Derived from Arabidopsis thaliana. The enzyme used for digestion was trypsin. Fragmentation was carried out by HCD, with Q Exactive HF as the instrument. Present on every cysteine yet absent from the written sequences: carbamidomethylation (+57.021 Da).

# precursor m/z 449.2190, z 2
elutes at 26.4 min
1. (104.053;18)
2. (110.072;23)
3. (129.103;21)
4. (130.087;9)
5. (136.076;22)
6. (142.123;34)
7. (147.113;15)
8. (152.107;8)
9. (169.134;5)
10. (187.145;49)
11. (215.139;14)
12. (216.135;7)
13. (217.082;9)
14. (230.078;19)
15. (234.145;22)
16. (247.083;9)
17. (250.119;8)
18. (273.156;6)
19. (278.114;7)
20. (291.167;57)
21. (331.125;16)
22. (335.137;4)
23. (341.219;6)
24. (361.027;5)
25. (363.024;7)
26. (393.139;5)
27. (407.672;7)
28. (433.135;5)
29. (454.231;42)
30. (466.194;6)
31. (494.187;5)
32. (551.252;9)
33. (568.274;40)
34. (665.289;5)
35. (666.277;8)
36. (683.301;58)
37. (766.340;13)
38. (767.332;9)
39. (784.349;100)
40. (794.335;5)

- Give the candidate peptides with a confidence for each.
  ITDNYGSK (99%)

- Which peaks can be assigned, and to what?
  - y1-H2O, 129.103
- y1-NH3, 130.087
- Y immonium, 136.076
- y1, 147.113
- a2, 187.145
- b2, 215.139
- y2-H2O, 216.135
- int(TD), 217.082
- int(DN), 230.078
- y2, 234.145
- int(NY-CO), 250.119
- y3-H2O, 273.156
- int(NY), 278.114
- y3, 291.167
- int(TDN), 331.125
- int(NYG), 335.137
- int(DNY), 393.139
- y4, 454.231
- int(TDNY), 494.187
- y5-NH3, 551.252
- y5, 568.274
- y6-H2O, 665.289
- y6-NH3, 666.277
- y6, 683.301
- y7-H2O, 766.340
- y7, 784.349

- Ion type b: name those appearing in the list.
  b2.